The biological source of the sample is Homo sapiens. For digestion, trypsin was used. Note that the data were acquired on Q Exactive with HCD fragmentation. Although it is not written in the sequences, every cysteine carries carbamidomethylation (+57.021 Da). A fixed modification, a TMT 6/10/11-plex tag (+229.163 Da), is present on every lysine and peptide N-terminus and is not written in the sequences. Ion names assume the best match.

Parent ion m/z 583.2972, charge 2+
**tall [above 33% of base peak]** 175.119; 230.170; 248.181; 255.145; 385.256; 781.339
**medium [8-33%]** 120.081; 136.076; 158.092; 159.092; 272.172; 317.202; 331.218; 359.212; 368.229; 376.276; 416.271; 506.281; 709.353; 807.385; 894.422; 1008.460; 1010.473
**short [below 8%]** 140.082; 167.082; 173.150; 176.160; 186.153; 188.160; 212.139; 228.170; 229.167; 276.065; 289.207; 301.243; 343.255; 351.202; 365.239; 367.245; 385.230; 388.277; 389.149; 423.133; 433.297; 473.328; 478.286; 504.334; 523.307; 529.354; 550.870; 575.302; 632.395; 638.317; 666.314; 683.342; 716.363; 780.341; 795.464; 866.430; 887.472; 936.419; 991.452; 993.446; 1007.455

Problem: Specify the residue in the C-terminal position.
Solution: The residue is arginine (R).

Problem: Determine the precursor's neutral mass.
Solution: 1164.580 Da, found by subtracting 1.00728 from the m/z and multiplying the difference by 2.

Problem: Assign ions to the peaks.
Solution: 781.339 b4 | 230.170 tag ion | 385.256 y3 | 175.119 y1 | 255.145 y2-NH3 | 359.212 b1 | 272.172 y2 | 506.281 b2 | 158.092 y1-NH3 | 331.218 a1 | 120.081 imm(F) | 807.385 y6 | 368.229 y3-NH3 | 894.422 b5 | 666.314 b3 | 423.133 int. FCD | 638.317 a3 | 478.286 a2 | 866.430 a5 | 389.149 int. CDL | 276.065 int. CD | 367.245 y3-H2O

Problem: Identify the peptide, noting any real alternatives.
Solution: EFCDLPR - firm

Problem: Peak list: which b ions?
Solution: b1, b2, b3, b4 and b5.

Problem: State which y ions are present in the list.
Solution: y1, y2, y3 and y6.